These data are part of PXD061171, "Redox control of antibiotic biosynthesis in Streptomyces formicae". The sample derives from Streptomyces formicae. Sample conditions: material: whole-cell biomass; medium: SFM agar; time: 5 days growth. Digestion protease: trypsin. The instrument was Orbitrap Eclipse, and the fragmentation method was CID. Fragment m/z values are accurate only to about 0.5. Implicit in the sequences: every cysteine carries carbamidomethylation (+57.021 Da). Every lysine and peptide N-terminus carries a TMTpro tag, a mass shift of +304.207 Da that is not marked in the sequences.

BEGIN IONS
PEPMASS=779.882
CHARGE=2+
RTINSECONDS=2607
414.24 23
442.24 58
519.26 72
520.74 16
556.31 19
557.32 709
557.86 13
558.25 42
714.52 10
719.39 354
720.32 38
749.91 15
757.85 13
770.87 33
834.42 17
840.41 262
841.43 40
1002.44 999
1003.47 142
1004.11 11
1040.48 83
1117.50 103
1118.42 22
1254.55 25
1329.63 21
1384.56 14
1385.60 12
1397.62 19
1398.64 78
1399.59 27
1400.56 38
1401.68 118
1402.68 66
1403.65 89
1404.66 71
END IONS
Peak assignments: 1002.44 y9 | 557.32 b2 | 719.39 y6 | 840.41 b5 | 1003.47 y9 M+1 | 1117.50 y10 | 1040.48 b7 | 519.26 y4 | 442.24 b1 | 841.43 b5 M+1 | 720.32 y6 M+1 | 770.87 precursor-18^2 | 414.24 a1 | 1118.42 y10 M+1 | 1384.56 b10 | 1385.60 b10 M+1
Interpretation: HDPADAEWTGR, probability 0.99
Modified residues: only the fixed ones
Formula: C61[13C]7H100N18[15N]2O22
Cleavages seen: 5 of 10
Protein: Transketolase (KY5_1859, A0A291Q5W8)
Protein positions: 59-69
Neutral mass: 1557.749 Da
Stretches of unproven order: P3-D5, A6-E7, W8-G10